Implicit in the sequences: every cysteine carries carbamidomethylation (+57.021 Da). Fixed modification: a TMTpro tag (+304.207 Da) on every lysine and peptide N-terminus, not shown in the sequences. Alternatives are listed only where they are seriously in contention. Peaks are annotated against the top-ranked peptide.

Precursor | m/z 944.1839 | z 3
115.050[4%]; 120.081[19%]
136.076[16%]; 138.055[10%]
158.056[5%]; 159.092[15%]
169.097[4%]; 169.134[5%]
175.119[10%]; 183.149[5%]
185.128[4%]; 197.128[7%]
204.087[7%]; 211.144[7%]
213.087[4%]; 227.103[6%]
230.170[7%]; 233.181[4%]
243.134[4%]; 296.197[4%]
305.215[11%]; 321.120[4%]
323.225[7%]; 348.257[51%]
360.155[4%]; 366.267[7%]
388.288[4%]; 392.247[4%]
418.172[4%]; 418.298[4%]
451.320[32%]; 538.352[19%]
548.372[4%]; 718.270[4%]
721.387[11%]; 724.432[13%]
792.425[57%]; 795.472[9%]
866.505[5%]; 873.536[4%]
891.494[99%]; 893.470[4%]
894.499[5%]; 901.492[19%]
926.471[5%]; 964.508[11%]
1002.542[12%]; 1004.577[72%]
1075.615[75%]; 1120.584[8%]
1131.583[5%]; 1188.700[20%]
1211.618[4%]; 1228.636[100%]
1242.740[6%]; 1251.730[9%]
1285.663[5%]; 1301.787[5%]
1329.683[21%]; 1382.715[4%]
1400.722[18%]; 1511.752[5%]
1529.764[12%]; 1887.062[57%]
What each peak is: y1 +R at 175.119, y8 at 901.492, y9 +T at 1002.542, y10 +E at 1131.583, y11 +P at 1228.636, y12 +T at 1329.683, y13 +A at 1400.722, y14 +E at 1529.764, b4 at 721.387, b5 +A at 792.425, b6 +V at 891.494, b7 +L at 1004.577, b8 +A at 1075.615, b9 +L at 1188.700, b10 +L at 1301.787, y11-NH3 at 1211.618, y13-H2O at 1382.715, y14-H2O at 1511.752, internal PA at 169.097, internal LA at 185.128, internal PE at 227.103, internal LE at 243.134, whole tag at 305.215
Matches:
- MGVEAVLALLEATPETPACVVSLR (prob. 99%)
Chemical formula: C118[13C]7H213N29[15N]2O38S2
Error: -0.2 ppm
Explained intensity: 59%
Precursor neutral mass: 2829.530 Da

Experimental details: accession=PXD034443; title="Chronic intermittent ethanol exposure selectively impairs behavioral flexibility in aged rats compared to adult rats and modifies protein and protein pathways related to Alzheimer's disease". Taxonomy: Rattus norvegicus. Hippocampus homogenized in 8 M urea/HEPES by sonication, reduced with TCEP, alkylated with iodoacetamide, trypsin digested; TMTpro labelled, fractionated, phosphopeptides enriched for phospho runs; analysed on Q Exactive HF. Experimental condition: material: hippocampus; time: aged (70 weeks old at start); tmt mix: ethanol gavage and water gavage rats; fraction: 16. Digest: trypsin. Instrument used: Q Exactive HF.